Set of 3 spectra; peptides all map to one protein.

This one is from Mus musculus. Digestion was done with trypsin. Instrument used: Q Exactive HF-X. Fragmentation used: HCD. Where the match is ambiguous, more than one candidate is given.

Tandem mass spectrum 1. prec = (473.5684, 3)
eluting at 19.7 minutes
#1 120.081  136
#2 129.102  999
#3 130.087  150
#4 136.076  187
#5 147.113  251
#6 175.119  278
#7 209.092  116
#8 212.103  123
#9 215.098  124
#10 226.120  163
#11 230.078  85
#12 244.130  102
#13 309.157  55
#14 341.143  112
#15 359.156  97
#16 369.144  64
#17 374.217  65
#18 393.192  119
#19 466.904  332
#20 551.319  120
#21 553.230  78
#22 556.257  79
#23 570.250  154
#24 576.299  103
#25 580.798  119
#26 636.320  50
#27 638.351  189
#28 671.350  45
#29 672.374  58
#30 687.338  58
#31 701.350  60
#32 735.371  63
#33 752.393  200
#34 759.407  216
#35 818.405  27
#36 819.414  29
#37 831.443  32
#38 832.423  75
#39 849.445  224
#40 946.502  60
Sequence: DKDNPPNSFKEK 0.99
Fragment annotation:
| m/z | ion |
|---|---|
| 120.081 | Imm-F |
| 129.102 | y1-H2O |
| 130.087 | y1-NH3 |
| 147.113 | y1 |
| 226.120 | b2-H2O |
| 244.130 | b2 |
| 309.157 | int NPP |
| 341.143 | b3-H2O |
| 359.156 | b3 |
| 551.319 | y4 |
| 553.230 | b5-NH3 |
| 570.250 | b5 |
| 638.351 | y5 |
| 671.350 | int PPNSFK |
| 735.371 | y6-NH3 |
| 752.393 | y6 |
| 831.443 | y7-H2O |
| 832.423 | y7-NH3 |
| 849.445 | y7 |
| 946.502 | y8 |

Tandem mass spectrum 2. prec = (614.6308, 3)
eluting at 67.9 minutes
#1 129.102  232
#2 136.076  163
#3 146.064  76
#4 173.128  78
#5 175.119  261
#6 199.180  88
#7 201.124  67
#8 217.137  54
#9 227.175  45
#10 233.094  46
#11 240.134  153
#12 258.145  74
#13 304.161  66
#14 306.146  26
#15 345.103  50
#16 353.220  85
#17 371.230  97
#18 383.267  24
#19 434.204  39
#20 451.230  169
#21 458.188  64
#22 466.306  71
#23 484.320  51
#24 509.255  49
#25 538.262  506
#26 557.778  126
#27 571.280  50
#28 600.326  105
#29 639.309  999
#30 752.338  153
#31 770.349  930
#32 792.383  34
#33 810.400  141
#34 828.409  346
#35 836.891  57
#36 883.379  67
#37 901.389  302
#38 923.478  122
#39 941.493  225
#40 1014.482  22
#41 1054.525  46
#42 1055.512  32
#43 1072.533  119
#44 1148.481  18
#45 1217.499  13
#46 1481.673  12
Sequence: EKLLGDGDLMMTSFER 0.99
Fragment annotation:
| m/z | ion |
|---|---|
| 175.119 | y1 |
| 199.180 | int LL-CO |
| 227.175 | int LL |
| 233.094 | int MT |
| 240.134 | b2-H2O |
| 258.145 | b2 |
| 304.161 | y2 |
| 345.103 | int GDGD |
| 353.220 | b3-H2O |
| 371.230 | b3 |
| 434.204 | y3-NH3 |
| 451.230 | y3 |
| 466.306 | b4-H2O |
| 538.262 | y4 |
| 639.309 | y5 |
| 752.338 | y6-H2O |
| 770.349 | y6 |
| 810.400 | b8-H2O |
| 828.409 | b8 |
| 883.379 | y7-H2O |
| 901.389 | y7 |
| 923.478 | b9-H2O |
| 941.493 | b9 |
| 1014.482 | y8 |
| 1054.525 | b10-H2O |
| 1055.512 | b10-NH3 |
| 1072.533 | b10 |

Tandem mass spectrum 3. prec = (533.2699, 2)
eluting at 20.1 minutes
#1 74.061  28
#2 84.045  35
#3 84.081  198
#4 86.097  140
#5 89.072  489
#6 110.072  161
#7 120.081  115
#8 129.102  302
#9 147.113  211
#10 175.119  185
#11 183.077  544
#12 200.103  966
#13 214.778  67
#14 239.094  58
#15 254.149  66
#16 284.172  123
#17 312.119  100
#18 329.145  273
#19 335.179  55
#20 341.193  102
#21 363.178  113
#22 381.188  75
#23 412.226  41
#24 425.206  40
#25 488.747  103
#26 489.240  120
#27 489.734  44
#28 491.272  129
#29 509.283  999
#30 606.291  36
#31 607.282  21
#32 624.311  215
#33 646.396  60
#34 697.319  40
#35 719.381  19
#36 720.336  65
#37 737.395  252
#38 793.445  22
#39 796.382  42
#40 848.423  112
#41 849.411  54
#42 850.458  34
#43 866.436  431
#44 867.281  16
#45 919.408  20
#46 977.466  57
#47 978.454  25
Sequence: AQELDPAGHK 0.99
Fragment annotation:
| m/z | ion |
|---|---|
| 84.045 | Imm-E-H2O |
| 84.081 | Imm-K-NH3 |
| 86.097 | Imm-L/I |
| 110.072 | Imm-H |
| 129.102 | y1-H2O |
| 147.113 | y1 |
| 183.077 | b2-NH3 |
| 200.103 | b2 |
| 284.172 | y2 |
| 312.119 | b3-NH3 |
| 329.145 | b3 |
| 341.193 | y3 |
| 363.178 | int PAGH |
| 412.226 | y4 |
| 425.206 | b4-NH3 |
| 488.747 | y9-H2O 2+ |
| 489.240 | y9-NH3 2+ |
| 509.283 | y5 |
| 607.282 | y6-NH3 |
| 624.311 | y6 |
| 719.381 | y7-H2O |
| 737.395 | y7 |
| 848.423 | y8-H2O |
| 849.411 | y8-NH3 |
| 866.436 | y8 |
| 977.466 | y9-NH3 |

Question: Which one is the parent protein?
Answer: Ankyrin repeat domain-containing protein 11 (Ankrd11, E9Q4F7).